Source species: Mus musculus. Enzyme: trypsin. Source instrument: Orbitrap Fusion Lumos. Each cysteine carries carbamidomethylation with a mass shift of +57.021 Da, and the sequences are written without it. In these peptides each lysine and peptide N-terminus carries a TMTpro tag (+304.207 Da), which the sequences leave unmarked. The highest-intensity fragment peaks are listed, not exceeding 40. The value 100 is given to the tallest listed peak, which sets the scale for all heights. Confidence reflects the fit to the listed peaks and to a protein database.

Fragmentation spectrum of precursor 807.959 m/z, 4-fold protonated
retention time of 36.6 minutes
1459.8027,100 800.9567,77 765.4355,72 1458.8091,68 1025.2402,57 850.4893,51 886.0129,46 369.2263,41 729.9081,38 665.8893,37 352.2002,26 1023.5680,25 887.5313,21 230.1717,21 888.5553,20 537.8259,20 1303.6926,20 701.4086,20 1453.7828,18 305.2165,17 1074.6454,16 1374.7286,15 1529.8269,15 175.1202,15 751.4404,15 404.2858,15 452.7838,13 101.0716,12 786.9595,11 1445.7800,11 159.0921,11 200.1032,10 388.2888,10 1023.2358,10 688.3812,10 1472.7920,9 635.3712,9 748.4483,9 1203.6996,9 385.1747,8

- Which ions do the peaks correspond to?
  175.1202 [y1] | 369.2263 [y3] | 888.5553 [y5] | 1074.6454 [y6] | 537.8259 [y6²⁺] | 1203.6996 [y7] | 1458.8091 [y10] | 729.9081 [y10²⁺] | 404.2858 [b1] | 635.3712 [b4] | 748.4483 [b5] | 452.7838 [b6²⁺] | 665.8893 [b10²⁺] | 701.4086 [b11²⁺] | 765.4355 [b12²⁺] | 800.9567 [b13²⁺] | 850.4893 [b14²⁺] | 886.0129 [b15²⁺] | 352.2002 [y3-NH3] | 887.5313 [b6-NH3] | 200.1032 [int AQ] | 385.1747 [int PSAE] | 101.0716 [imm. Q] | 159.0921 [imm. W] | 305.2165 [cleaved tag] | 1459.8027 [y10 13C]

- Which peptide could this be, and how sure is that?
  VGSSLRPSLEAQAVAPSAEWSKPPR (99%)